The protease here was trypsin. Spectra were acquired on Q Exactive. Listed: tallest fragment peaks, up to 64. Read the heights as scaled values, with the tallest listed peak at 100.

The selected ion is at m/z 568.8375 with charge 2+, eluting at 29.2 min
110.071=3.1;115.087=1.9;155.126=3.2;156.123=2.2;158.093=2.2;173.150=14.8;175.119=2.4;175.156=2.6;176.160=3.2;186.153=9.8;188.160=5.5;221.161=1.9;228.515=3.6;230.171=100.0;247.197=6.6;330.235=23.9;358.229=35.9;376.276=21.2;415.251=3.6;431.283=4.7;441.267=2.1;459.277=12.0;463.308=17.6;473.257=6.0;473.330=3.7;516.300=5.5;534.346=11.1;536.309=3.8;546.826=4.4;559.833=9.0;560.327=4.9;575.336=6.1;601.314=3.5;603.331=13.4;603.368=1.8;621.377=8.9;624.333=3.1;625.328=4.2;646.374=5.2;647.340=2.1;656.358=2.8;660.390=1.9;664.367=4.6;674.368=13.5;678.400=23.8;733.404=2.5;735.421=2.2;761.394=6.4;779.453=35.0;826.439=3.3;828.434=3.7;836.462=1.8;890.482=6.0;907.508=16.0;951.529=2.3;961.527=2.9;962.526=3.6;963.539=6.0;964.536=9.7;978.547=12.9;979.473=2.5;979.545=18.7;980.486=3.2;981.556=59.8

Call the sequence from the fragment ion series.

With a charge of 2+, the precursor at m/z 568.8375 amounts to 1135.660 Da as a neutral molecule.

y series (read from the C-terminus; start 19.018, water plus a proton):
y1 376.276: +357.258 = K(+229.16)
y2 463.308: +87.032 = S
y3 534.346: +71.038 = A
y4 621.377: +87.031 = S
y5 678.400: +57.023 = G
y6 779.453: +101.053 = T
Interval from the last y ion to the full peptide (MH+): 357.21 = Q with the terminal +229.16

b series, read from the N-terminus, starting from a proton (1.007):
b1 358.229: +357.222 = Q with the terminal +229.16
b2 459.277: +101.048 = T
b3 516.300: +57.023 = G
b4 603.331: +87.031 = S
b5 674.368: +71.037 = A
b6 761.394: +87.026 = S
From the last b ion to the whole peptide (MH+ - H2O): 357.26 = K(+229.16)

Peptide match [+229.1629]-QTGSASK[+229.1629]; calc. mass 1135.660 Da.

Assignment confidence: near certain
Fragment annotation:
ion	m/z
y1+	376.276
y2+	463.308
y3+	534.346
y4+	621.377
y5+	678.400
y6+	779.453
b1+	358.229
b2+	459.277
b3+	516.300
b4+	603.331
b5+	674.368
b6+	761.394
y4-H2O+	603.368
y5-H2O+	660.390
b2-H2O+	441.267
b5-H2O+	656.358
a1+	330.235
a2+	431.283
a4+	575.336
a5+	646.374
a6+	733.404
precursor-H2O++	559.833
precursor-NH3++	560.327
tag ion	230.171